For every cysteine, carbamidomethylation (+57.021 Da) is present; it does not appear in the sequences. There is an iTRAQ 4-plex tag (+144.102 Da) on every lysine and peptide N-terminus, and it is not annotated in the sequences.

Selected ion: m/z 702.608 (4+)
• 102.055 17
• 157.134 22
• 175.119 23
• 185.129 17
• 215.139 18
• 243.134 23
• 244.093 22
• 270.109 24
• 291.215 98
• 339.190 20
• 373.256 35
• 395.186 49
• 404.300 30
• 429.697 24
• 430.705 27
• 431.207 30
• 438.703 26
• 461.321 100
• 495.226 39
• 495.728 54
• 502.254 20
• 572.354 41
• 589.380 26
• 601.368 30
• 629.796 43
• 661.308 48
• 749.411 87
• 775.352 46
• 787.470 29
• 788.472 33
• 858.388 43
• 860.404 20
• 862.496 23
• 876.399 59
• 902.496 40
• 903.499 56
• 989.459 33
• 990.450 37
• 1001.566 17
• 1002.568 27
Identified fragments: [(291.215, "y1 +K"), (404.300, "y2 +L"), (461.321, "y3 +G"), (589.380, "y4 +Q"), (749.411, "y5 +C"), (862.496, "y6 +I"), (661.308, "b4"), (775.352, "b5 +N"), (876.399, "b6 +T"), (572.354, "y4-NH3"), (858.388, "b6-H2O"), (157.134, "int(IA-CO)"), (185.129, "int(IA)"), (215.139, "int(TL)"), (243.134, "int(EI)"), (244.093, "int(DQ)"), (102.055, "Imm-E")]
Leading candidate: WNTDNTLGTEIAIEDQICQGLK, probability 0.90
Formula: C115[13C]6H195N31[15N]2O41S; Share of listed intensity explained: 50%; Backbone bonds with an ion: 9 of 21; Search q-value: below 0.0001; Source protein: Non-selective voltage-gated ion channel VDAC2 (Vdac2, Q60930); Residues: 87-108; Organism: Mus musculus

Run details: Sample origin: Mus musculus. Sample details: material: sperm; itraq mix: Cmtm4 knockout and wild type. The proteins underwent trypsin digestion. MS/MS acquired on Q Exactive.